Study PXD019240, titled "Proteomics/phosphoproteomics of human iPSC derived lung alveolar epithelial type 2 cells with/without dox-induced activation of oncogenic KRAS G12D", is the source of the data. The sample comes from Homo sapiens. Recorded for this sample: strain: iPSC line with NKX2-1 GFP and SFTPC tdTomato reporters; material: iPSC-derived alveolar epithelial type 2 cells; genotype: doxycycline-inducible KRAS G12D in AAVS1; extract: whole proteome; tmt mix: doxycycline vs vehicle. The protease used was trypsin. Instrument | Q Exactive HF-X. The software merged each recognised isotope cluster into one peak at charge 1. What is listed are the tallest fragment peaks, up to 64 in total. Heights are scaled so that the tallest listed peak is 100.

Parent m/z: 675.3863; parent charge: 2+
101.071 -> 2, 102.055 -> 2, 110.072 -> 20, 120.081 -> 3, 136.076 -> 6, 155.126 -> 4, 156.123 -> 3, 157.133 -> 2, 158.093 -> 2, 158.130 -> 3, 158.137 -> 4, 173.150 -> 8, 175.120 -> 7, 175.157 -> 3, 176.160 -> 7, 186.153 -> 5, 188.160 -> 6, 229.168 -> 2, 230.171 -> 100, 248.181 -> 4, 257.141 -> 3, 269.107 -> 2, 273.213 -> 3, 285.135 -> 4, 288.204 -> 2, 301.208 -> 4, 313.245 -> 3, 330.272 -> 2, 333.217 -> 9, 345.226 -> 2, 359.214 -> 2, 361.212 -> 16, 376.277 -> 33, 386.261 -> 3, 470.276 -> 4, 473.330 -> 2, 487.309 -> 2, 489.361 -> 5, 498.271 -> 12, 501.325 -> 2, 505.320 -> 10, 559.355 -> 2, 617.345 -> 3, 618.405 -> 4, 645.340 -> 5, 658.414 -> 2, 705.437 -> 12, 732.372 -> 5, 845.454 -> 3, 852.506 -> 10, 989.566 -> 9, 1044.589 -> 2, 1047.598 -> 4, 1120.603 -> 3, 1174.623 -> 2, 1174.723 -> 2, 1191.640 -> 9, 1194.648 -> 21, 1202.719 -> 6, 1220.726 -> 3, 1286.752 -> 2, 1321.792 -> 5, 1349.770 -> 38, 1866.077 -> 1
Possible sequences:
  [+229.1629]-MHFSLK[+229.1629]E	99%
Molecular formula: C56[13C]8H102N12[15N]2O15S
Mass error: +0.1 ppm
Explained intensity: 59%
Measured neutral mass: 1348.758 Da
Fragment ions:
- imm E, 102.055
- imm H, 110.072
- imm F, 120.081
- whole tag, 230.171
- a1, 333.217
- b1, 361.212
- a2, 470.276
- y2-H2O, 487.309
- b2, 498.271
- y2, 505.320
- a3, 617.345
- y3, 618.405
- b3, 645.340
- y4, 705.437
- b4, 732.372
- b5, 845.454
- y5, 852.506
- y6, 989.566
- a6, 1174.723
- b6, 1202.719
- parent, 1349.770